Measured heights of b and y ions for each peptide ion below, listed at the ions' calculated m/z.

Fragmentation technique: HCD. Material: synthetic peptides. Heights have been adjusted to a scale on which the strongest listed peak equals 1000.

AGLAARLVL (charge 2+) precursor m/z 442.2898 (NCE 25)
[
129.066 50 <b(2)>
132.102 148 <y(1)>
231.170 75 <y(2)>
242.150 273 <b(3)>
270.666 21 <b(6)++>
286.200 6 <y(5)++>
313.187 76 <b(4)>
321.719 16 <y(6)++>
327.208 54 <b(7)++>
344.254 8 <y(3)>
376.742 28 <b(8)++>
378.261 135 <y(7)++>
384.224 9 <b(5)>
406.771 13 <y(8)++>
500.355 82 <y(4)>
540.325 64 <b(6)>
571.393 511 <y(5)>
642.430 1000 <y(6)>
653.409 236 <b(7)>
752.478 207 <b(8)>
755.514 103 <y(7)>
812.535 121 <y(8)>
]

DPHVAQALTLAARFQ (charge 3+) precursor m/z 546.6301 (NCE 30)
[
147.076 60 <y(1)>
213.087 7 <b(2)>
294.145 42 <y(2)>
296.664 25 <y(5)++>
324.659 64 <b(6)++>
350.146 44 <b(3)>
353.206 49 <y(6)++>
360.177 133 <b(7)++>
403.730 20 <y(7)++>
416.719 40 <b(8)++>
449.214 65 <b(4)>
450.246 76 <y(3)>
467.243 115 <b(9)++>
520.251 42 <b(5)>
521.283 496 <y(4)>
523.785 7 <b(10)++>
592.320 1000 <y(5)>
648.310 114 <b(6)>
672.873 7 <b(13)++>
705.404 400 <y(6)>
719.347 416 <b(7)>
806.452 436 <y(7)>
832.431 115 <b(8)>
919.536 16 <y(8)>
933.479 81 <b(9)>
990.573 7 <y(9)>
]

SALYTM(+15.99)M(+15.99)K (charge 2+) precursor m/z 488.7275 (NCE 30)
[
147.113 116 <y(1)>
159.076 632 <b(2)>
272.160 344 <b(3)>
294.148 113 <y(2)>
353.151 87 <y(5)++>
409.693 218 <y(6)++>
441.184 136 <y(3)>
542.231 796 <y(4)>
705.295 1000 <y(5)>
818.379 464 <y(6)>
889.416 34 <y(7)>
]

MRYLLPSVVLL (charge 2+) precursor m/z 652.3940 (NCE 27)
[
132.102 28 <y(1)>
245.186 369 <y(2)>
344.254 32 <y(3)>
387.720 18 <b(6)++>
431.236 36 <b(7)++>
480.770 326 <b(8)++>
530.305 314 <b(9)++>
564.296 32 <b(4)>
586.847 47 <b(10)++>
627.408 74 <y(6)>
677.380 255 <b(5)>
740.492 6 <y(7)>
774.433 5 <b(6)>
861.465 115 <b(7)>
960.534 736 <b(8)>
1059.602 1000 <b(9)>
1172.686 72 <b(10)>
]

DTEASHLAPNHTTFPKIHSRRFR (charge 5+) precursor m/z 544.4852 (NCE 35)
[
175.119 569 <y(1)>
217.082 658 <b(2)>
286.832 18 <y(6)+++>
321.130 25 <b(6)++>
322.187 136 <y(2)>
324.526 67 <y(7)+++>
346.124 56 <b(3)>
361.214 42 <y(5)++>
399.576 296 <y(9)+++>
429.744 159 <y(6)++>
448.598 63 <y(10)+++>
461.717 37 <b(9)++>
482.281 55 <y(11)+++>
486.286 177 <y(7)++>
515.964 153 <y(12)+++>
561.650 325 <y(13)+++>
598.860 1000 <y(9)++>
599.664 125 <y(14)+++>
632.015 470 <y(15)+++>
641.253 34 <b(6)>
655.694 310 <y(16)+++>
672.394 344 <y(10)++>
693.389 220 <y(17)+++>
722.918 949 <y(11)++>
773.442 715 <y(12)++>
841.971 87 <y(13)++>
898.993 47 <y(14)++>
947.519 92 <y(15)++>
]

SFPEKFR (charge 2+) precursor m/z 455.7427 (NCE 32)
[
175.119 74 <y(1)>
235.108 69 <b(2)>
322.187 44 <y(2)>
338.692 870 <y(5)++>
412.227 38 <y(6)++>
450.282 246 <y(3)>
579.325 271 <y(4)>
676.378 1000 <y(5)>
]

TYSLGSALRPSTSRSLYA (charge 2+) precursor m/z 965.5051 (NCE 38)
[
253.118 285 <y(2)>
265.118 1000 <b(2)>
352.150 662 <b(3)>
569.304 40 <y(10)++>
609.336 55 <y(5)>
661.365 74 <y(12)++>
680.325 42 <b(7)>
696.367 98 <y(6)>
733.392 61 <y(14)++>
739.392 209 <b(14)++>
782.908 70 <b(15)++>
797.415 69 <y(7)>
833.450 64 <y(16)++>
839.450 67 <b(16)++>
884.447 65 <y(8)>
914.981 99 <y(17)++>
920.981 133 <b(17)++>
949.510 284 <b(9)>
981.500 954 <y(9)>
1234.643 127 <b(12)>
1321.675 54 <b(13)>
]

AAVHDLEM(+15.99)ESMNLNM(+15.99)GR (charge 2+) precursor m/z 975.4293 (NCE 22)
[
175.119 179 <y(1)>
379.209 228 <b(4)>
493.219 526 <y(4)>
494.236 438 <b(5)>
606.303 210 <y(5)>
720.346 233 <y(6)>
736.362 473 <b(7)>
851.386 221 <y(7)>
854.858 1000 <y(14)++>
904.392 498 <y(15)++>
938.418 344 <y(8)>
1012.440 337 <b(9)>
1214.496 230 <y(10)>
1343.539 425 <y(11)>
1457.640 500 <b(13)>
1571.650 322 <y(13)>
1571.683 322 <b(14)>
]

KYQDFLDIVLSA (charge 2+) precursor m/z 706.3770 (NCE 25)
[
177.087 852 <y(2)>
290.171 473 <y(3)>
292.166 10 <b(2)>
389.239 93 <y(4)>
420.224 34 <b(3)>
455.719 70 <b(7)++>
502.324 14 <y(5)>
512.261 423 <b(8)++>
535.251 31 <b(4)>
561.795 922 <b(9)++>
617.350 18 <y(6)>
618.337 336 <b(10)++>
661.853 334 <b(11)++>
682.320 42 <b(5)>
730.435 11 <y(7)>
795.404 101 <b(6)>
910.430 221 <b(7)>
1023.515 592 <b(8)>
1122.583 1000 <b(9)>
1235.667 326 <b(10)>
]

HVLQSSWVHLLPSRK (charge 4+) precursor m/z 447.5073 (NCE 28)
[
147.113 475 <y(1)>
237.135 539 <b(2)>
239.642 113 <b(4)++>
244.153 143 <y(4)++>
300.695 76 <y(5)++>
350.219 485 <b(3)>
379.229 72 <y(9)+++>
390.246 56 <y(3)>
425.767 651 <y(7)++>
434.244 136 <b(11)+++>
475.301 449 <y(8)++>
478.277 271 <b(4)>
487.299 1000 <y(4)>
537.778 163 <b(9)++>
565.309 150 <b(5)>
568.340 677 <y(9)++>
594.320 126 <b(10)++>
600.383 534 <y(5)>
611.856 361 <y(10)++>
652.341 72 <b(6)>
655.372 511 <y(11)++>
713.467 198 <y(6)>
850.526 162 <y(7)>
]

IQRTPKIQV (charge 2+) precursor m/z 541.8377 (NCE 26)
[
242.150 269 <b(2)>
246.145 528 <y(2)>
359.229 144 <y(3)>
362.727 104 <b(6)++>
398.251 92 <b(3)>
419.269 146 <b(7)++>
483.298 811 <b(8)++>
485.296 76 <y(8)++>
499.299 172 <b(4)>
584.377 63 <y(5)>
724.446 623 <b(6)>
837.531 1000 <b(7)>
841.525 135 <y(7)>
]